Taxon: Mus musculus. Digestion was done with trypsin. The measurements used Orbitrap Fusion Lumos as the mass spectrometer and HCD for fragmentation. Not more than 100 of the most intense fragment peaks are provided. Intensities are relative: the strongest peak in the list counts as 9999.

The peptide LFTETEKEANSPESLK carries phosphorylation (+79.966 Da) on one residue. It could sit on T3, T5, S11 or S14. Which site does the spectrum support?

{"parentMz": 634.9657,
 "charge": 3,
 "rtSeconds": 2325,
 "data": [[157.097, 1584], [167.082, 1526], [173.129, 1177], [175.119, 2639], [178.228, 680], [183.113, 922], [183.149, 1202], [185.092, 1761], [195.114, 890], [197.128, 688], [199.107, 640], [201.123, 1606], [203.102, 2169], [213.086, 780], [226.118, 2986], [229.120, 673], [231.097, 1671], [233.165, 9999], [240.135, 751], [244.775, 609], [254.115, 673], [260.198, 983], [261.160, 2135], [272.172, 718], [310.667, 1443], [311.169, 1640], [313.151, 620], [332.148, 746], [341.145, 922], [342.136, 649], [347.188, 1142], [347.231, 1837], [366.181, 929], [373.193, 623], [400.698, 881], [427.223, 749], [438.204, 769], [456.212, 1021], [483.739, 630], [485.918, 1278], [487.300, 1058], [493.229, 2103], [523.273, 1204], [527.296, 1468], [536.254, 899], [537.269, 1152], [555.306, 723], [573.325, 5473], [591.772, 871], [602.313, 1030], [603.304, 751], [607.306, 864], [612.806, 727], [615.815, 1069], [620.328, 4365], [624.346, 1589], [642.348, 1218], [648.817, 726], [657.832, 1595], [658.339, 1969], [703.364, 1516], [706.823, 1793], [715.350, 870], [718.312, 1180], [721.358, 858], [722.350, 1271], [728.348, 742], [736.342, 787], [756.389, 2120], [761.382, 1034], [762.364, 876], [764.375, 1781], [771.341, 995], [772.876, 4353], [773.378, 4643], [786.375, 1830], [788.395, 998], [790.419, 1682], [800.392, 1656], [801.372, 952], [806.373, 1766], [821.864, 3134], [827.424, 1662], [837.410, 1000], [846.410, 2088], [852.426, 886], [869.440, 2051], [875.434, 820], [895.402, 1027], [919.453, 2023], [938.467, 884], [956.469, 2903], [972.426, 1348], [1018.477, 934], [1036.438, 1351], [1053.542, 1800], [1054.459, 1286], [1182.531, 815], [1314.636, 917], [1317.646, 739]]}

It is on S11, making the peptide LFTETEKEANS[+79.9663]PESLK. y3 at 347.231 and y5 at 573.325: consistent with S11, not with S14. There is a fit between y10^2 at 591.772, y9 at 1054.459 and y10 at 1182.531 and S11, and none between y10^2 at 591.772, y9 at 1054.459 and y10 at 1182.531 and T5. Placement on S11 fits y12^2 at 706.823, y13^2 at 771.341 and y9 at 1054.459; placement on T3 does not.

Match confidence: firm, 99%
Fragment ions:
233.165	a2
573.325	y5
773.378	y14-H3PO4^2 iso1
772.876	y14-H3PO4^2
821.864	y14^2
956.469	y9-H3PO4
261.160	b2
756.389	y7-H3PO4
846.410	y15-H3PO4^2
658.339	y12-H3PO4^2 iso1
347.231	y3
706.823	y12^2
827.424	y8-H3PO4
657.832	y12-H3PO4^2
1036.438	y9-H2O
1054.459	y9
722.350	y13-H3PO4^2
642.348	y6-H3PO4
602.313	prec-H3PO4^3
895.402	y15^2
771.341	y13^2
260.198	y2
1314.636	y12-H3PO4
591.772	y10^2
607.306	y11-H3PO4^2
1182.531	y10
427.223	internal PESL
332.148	internal TET
555.306	y5-H2O